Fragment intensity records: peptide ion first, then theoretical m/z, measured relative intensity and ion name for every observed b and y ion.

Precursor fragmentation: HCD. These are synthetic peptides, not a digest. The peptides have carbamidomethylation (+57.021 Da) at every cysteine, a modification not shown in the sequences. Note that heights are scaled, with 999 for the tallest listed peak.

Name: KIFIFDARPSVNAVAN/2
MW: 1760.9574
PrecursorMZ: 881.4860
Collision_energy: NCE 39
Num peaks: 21
133.061 639 y1
204.098 480 y2
242.186 360 b2
303.166 40 y3
389.255 360 b3
502.339 160 b4
694.888 280 b12 2+
730.406 160 b13 2+
764.434 80 b6
771.400 80 y8
817.438 40 y15 2+
835.471 40 b7
927.501 80 y9
991.572 120 b8
998.538 999 y10
1113.565 200 y11
1260.633 360 y12
1373.717 120 y13
1388.769 80 b12
1459.806 40 b13
1520.786 120 y14

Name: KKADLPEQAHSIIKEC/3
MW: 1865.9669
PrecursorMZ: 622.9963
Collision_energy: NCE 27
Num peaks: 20
129.102 666 b2 2+
179.048 444 y1
257.197 222 b2
436.186 222 y3
443.261 111 b4
443.726 222 y7 2+
549.270 111 y4
556.345 111 b5
559.801 333 b10 2+
603.317 222 b11 2+
656.322 555 y11 2+
662.354 111 y5
712.864 333 y12 2+
716.401 222 b13 2+
749.386 333 y6
770.377 222 y13 2+
805.896 999 y14 2+
844.970 111 b15 2+
869.943 555 y15 2+
886.445 111 y7

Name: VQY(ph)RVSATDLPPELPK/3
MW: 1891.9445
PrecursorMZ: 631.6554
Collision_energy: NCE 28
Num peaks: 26
147.113 90 y1
228.134 100 b2
244.166 230 y2
292.176 10 y5 2+
340.703 390 y6 2+
357.250 50 y3
363.670 10 b5 2+
407.186 50 b6 2+
442.705 50 b7 2+
493.229 30 b8 2+
550.742 500 b9 2+
583.345 230 y5
607.284 40 b10 2+
655.811 20 b11 2+
680.398 999 y6
726.333 60 b5
793.482 130 y7
813.365 30 b6
833.416 160 y14 2+
884.403 60 b7
897.445 80 y15 2+
908.509 120 y8
1009.556 60 y9
1080.594 20 y10
1100.477 320 b9
1213.561 170 b10

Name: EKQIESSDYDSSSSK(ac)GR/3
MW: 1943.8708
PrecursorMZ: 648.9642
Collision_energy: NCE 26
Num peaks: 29
175.119 30 y1
232.140 190 y2
245.143 30 y4 2+
258.145 70 b2
288.659 160 y5 2+
332.175 110 y6 2+
358.185 30 b6 2+
375.691 130 y7 2+
386.203 90 b3
402.246 180 y3
489.278 579 y4
499.287 190 b4
514.736 40 y9 2+
572.249 30 y10 2+
576.310 999 y5
598.259 170 b10 2+
628.330 190 b5
641.775 120 b11 2+
663.342 669 y6
715.362 100 b6
750.374 859 y7
844.374 30 y15 2+
865.401 599 y8
917.421 500 b8
1028.464 40 y9
1080.484 90 b9
1143.491 30 y10
1195.511 240 b10
1282.543 40 b11

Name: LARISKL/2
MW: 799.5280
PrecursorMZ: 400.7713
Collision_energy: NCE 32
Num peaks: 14
132.102 490 y1
185.128 90 b2
260.197 100 y2
271.176 30 b5 2+
335.224 100 b6 2+
341.230 420 b3
344.229 410 y6 2+
347.229 50 y3
454.314 130 b4
460.313 20 y4
541.346 579 b5
616.414 100 y5
669.441 729 b6
687.451 999 y6

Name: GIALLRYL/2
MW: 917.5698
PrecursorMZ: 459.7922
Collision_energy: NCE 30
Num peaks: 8
132.102 222 y1
171.113 999 b2
242.150 691 b3
295.165 86 y2
355.234 99 b4
564.350 777 y4
677.434 308 y5
748.472 728 y6

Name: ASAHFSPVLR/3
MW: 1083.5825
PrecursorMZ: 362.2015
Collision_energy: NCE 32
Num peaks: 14
159.076 90 b2
175.119 709 y1
242.666 70 y4 2+
286.182 20 y5 2+
288.203 440 y2
367.172 90 b4
387.271 190 y3
428.245 260 y7 2+
484.324 519 y4
514.241 70 b5
571.356 579 y5
601.273 100 b6
718.425 999 y6
855.484 60 y7

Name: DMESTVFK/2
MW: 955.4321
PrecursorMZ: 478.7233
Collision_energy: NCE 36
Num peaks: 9
147.113 350 y1
247.075 210 b2
294.181 999 y2
376.117 40 b3
393.250 180 y3
494.297 110 y4
581.329 350 y5
710.372 470 y6
841.412 10 y7

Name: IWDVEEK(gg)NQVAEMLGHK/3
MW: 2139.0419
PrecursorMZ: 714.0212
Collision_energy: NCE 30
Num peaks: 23
147.113 200 y1
284.172 130 y2
300.171 480 b2
341.193 300 y3
415.198 400 b3
454.277 160 y4
514.266 60 b4
585.318 270 y5
628.799 60 b9 2+
643.309 40 b5
684.856 160 y11 2+
749.378 220 y12 2+
785.397 999 y7
813.899 240 y13 2+
863.433 260 y14 2+
884.466 350 y8
920.947 779 y15 2+
1012.524 160 y9
1013.986 340 y16 2+
1014.489 450 b7
1126.567 280 y10
1128.532 80 b8
1368.705 40 y11

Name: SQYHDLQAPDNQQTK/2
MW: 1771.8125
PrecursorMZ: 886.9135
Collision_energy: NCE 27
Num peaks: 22
216.098 158 b2
248.160 158 y2
376.219 105 y3
516.220 210 b4
618.321 263 y5
631.247 368 b5
697.837 473 y12 2+
744.331 315 b6
779.368 421 y13 2+
813.861 53 b14 2+
830.400 999 y7
872.390 526 b7
901.437 631 y8
943.427 789 b8
1029.496 263 y9
1142.580 263 y10
1155.506 105 b10
1257.607 368 y11
1394.666 105 y12
1397.608 53 b12
1525.667 53 b13
1557.729 53 y13

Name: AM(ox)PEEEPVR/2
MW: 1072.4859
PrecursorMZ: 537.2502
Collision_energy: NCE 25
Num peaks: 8
219.080 370 b2
371.240 20 y3
428.214 799 y7 2+
500.283 20 y4
501.732 40 y8 2+
629.325 40 y5
758.368 20 y6
855.421 999 y7

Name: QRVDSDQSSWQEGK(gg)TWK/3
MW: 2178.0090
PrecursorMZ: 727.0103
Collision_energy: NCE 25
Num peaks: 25
147.113 230 y1
333.192 130 y2
415.194 240 b7 2+
434.240 280 y3
458.710 190 b8 2+
495.754 110 y7 2+
499.262 90 b4
588.793 370 y8 2+
595.265 90 b10 2+
632.309 140 y9 2+
659.295 270 b11 2+
701.321 509 b6
723.816 290 b12 2+
733.399 819 y5
829.380 330 b7
862.442 989 y6
873.396 240 b14 2+
916.412 410 b8
990.500 869 y7
1003.444 999 b9
1016.959 120 b16 2+
1176.580 370 y8
1189.523 430 b10
1263.612 270 y9
1350.644 120 y10